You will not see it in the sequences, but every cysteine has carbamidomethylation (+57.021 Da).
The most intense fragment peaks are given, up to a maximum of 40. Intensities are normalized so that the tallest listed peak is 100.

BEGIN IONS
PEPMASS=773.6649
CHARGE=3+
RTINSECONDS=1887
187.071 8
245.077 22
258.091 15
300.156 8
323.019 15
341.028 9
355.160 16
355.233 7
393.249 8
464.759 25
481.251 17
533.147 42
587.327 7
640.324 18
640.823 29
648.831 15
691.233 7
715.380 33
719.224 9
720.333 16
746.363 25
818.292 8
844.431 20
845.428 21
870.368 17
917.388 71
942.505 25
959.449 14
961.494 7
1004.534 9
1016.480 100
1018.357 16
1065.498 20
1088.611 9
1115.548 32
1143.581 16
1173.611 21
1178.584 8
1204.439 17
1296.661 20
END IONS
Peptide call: (ac)-VGTGEPCCDWVGDEGAGHFVK
Certainty: 99%
Mods: acetylation on the N-terminus
Calculated monoisotopic mass: 2317.9732 Da
Cleavages seen: 9 of 20
Organism: Homo sapiens
Residues the ladder does not order: V1-T3, G4-E5, P6-D9, E14-A16, G17-H18, F19-K21
Ion assignments: 187.07 int GE; 245.08 int DE; 258.09 int PC; 300.16 b3+; 393.25 y3+; 533.15 int PCCD; 587.33 y5+; 719.22 int PCCDW; 818.29 int PCCDWV; 844.43 y8+; 845.43 y8+ iso1; 917.39 y16++; 959.45 y9+; 1016.48 y10+; 1018.36 b9+; 1115.55 y11+; 1204.44 b10+

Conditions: This sample is of Homo sapiens origin. Fragmentation was done with HCD.